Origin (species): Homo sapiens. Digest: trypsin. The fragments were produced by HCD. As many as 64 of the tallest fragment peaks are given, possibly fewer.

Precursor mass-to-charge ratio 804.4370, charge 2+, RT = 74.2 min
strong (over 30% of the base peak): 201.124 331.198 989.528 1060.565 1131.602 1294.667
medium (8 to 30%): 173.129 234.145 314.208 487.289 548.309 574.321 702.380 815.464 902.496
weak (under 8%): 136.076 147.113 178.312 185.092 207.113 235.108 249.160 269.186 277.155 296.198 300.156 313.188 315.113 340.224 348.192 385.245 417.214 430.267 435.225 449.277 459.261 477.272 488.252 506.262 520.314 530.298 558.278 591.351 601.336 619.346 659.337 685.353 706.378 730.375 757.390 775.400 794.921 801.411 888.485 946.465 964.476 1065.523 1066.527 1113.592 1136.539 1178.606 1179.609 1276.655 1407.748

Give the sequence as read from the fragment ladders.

The precursor appears at m/z 804.4370 with charge 2+; its neutral mass is 1606.859 Da.

y series, read from the C-terminus, beginning at water plus a proton (19.018):
y1 147.113: +128.095 = K
y2 234.145: +87.032 = S
y3 331.198: +97.053 = P
y4 430.267: +99.069 = V
y5 487.289: +57.022 = G
y6 574.321: +87.032 = S
y7 702.380: +128.059 = Q
y8 815.464: +113.084 = L/I
y9 902.496: +87.032 = S
y10 989.528: +87.032 = S
y11 1060.565: +71.037 = A
y12 1131.602: +71.037 = A
y13 1294.667: +163.065 = Y
y14 1407.748: +113.081 = L/I
Spacing between the final y ion and MH+: 200.12 = possibly L/I + S, or T + V (order not shown)

b series, N-terminal end first, starting from the mass of a proton (1.007):
b2 201.124: +200.117 = possibly L/I + S, or T + V (order not shown)
b3 314.208: +113.084 = L/I
b4 477.272: +163.064 = Y
b5 548.309: +71.037 = A
b6 619.346: +71.037 = A
b7 706.378: +87.032 = S
b(n) 1178.606: +472.228 = a stretch of undetermined residues

Sequence with mass gaps: (200.117 Da)LYAASSLQSGVPSK. L is written for L/I.

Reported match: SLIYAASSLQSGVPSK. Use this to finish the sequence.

Gap 200.117 -> SL (200.116)
Its calculated mass is 1606.857 Da, and the precursor gives 1606.859.

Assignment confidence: very high, 99%
Explained peaks: 136.076: Y immonium | 147.113: y1 | 173.129: a2 | 185.092: internal PS | 201.124: b2 | 207.113: internal YA-CO | 234.145: y2 | 235.108: internal YA | 249.160: internal IY-CO | 277.155: internal IY | 296.198: b3-H2O | 313.188: y3-H2O | 314.208: b3 | 331.198: y3 | 348.192: internal IYA | 430.267: y4 | 449.277: a4 | 459.261: b4-H2O | 477.272: b4 | 487.289: y5 | 520.314: a5 | 530.298: b5-H2O | 548.309: b5 | 574.321: y6 | 591.351: a6 | 601.336: b6-H2O | 619.346: b6 | 685.353: y7-NH3 | 702.380: y7 | 706.378: b7 | 775.400: b8-H2O | 815.464: y8 | 888.485: b9-H2O | 902.496: y9 | 989.528: y10 | 1060.565: y11 | 1113.592: y12-H2O | 1131.602: y12 | 1178.606: b12 | 1276.655: y13-H2O | 1294.667: y13 | 1407.748: y14